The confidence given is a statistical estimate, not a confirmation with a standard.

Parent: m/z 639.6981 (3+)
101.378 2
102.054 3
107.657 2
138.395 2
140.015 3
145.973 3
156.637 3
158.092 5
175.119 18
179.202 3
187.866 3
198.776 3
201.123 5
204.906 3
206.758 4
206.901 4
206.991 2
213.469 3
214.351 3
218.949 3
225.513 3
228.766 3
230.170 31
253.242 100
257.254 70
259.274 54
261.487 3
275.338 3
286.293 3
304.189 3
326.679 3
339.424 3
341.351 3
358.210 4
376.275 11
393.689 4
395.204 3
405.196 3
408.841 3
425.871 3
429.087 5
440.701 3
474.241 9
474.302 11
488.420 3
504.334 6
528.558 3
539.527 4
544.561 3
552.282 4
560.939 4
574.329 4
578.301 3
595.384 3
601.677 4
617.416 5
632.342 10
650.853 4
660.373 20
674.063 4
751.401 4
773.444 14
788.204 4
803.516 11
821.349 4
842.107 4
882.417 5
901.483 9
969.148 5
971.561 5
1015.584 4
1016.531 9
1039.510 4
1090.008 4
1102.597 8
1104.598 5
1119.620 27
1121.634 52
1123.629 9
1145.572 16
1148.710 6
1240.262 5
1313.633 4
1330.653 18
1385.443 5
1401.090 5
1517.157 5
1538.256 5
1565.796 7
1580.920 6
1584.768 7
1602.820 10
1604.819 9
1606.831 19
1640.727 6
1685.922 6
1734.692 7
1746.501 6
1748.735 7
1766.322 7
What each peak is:
ion	m/z
y1+ +R	175.12
y4+ +VTV	474.30
y6+ +GE	660.37
y7+ +L	773.44
y9+ +NE	1016.53
y10+ +E	1145.57
y12+ +NA	1330.65
b5+	1015.58
y1-NH3+	158.09
y3-NH3+	358.21
y12-NH3+	1313.63
imm E	102.05
whole tag	230.17
Candidate: (tmt)-K(tmt)NAENELGEVTVR
Estimated probability: 0.90
Modified residues: a TMT 6/10/11-plex tag on the N-terminus and a TMT 6/10/11-plex tag on K1; Share of listed intensity explained: 18%; Cleavages seen: 8 of 12; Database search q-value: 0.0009

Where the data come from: Taxon: Mytilus galloprovincialis. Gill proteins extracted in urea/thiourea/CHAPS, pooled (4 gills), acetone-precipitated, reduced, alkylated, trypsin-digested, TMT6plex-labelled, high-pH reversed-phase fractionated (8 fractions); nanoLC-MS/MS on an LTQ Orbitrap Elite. Sample details: run type: fraction series; material: gills; mixed conditions: control, solvent control (acetone) and TDCPP 10 µg/L at 7 and 28 days; extract: high pH reversed-phase peptide fraction; fraction: fraction 3. Digestion protease: trypsin. Analysis was carried out on LTQ Orbitrap Elite.